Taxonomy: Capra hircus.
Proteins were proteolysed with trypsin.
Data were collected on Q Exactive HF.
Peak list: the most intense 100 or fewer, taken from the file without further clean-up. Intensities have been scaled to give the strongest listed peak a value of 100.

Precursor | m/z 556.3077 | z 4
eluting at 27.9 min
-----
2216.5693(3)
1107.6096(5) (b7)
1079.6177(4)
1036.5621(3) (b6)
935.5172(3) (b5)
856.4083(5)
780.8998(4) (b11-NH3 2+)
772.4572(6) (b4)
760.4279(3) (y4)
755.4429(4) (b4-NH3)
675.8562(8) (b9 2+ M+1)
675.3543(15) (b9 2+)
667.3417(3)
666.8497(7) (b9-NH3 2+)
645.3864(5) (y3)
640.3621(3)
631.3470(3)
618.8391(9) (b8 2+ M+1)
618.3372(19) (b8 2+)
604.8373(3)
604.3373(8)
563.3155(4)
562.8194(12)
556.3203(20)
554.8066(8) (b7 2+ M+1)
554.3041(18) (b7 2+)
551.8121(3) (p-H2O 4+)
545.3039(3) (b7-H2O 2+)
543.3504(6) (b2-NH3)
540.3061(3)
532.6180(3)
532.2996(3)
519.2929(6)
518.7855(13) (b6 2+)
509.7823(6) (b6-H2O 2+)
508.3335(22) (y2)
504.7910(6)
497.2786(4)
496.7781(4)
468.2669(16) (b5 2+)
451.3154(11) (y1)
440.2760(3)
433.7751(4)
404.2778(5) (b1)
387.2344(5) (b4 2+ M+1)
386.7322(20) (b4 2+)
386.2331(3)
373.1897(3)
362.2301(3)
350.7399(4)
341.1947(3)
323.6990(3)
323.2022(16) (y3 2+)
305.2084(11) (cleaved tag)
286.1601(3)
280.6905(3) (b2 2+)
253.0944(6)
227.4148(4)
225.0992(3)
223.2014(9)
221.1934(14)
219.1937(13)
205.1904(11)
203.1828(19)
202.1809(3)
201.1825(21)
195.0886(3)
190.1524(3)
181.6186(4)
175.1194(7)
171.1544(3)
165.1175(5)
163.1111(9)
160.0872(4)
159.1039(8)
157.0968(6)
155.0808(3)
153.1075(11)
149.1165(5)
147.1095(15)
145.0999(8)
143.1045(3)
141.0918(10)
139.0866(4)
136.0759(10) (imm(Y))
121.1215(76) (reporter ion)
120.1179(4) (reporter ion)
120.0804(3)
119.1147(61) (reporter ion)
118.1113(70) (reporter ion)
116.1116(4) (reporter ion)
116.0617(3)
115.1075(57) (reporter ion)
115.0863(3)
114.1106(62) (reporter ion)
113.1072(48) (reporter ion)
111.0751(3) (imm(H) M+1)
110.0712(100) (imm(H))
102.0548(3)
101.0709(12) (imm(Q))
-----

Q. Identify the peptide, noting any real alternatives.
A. [iTRAQ8plex]-VRPDYTAQNLDHGK[iTRAQ8plex] (0.99)

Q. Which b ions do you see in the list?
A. b1, b2, b4, b5, b6, b7, b8 and b9.

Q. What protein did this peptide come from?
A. Mitochondrial ribosomal protein S34 (A0A8C2RWB4), residues 100 to 113 (other genes whose proteins hold it: 1).

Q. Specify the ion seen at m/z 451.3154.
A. m/z 451.3154 is y1: the last residue (K), charge 1+.

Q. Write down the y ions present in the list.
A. y1, y2, y3 and y4.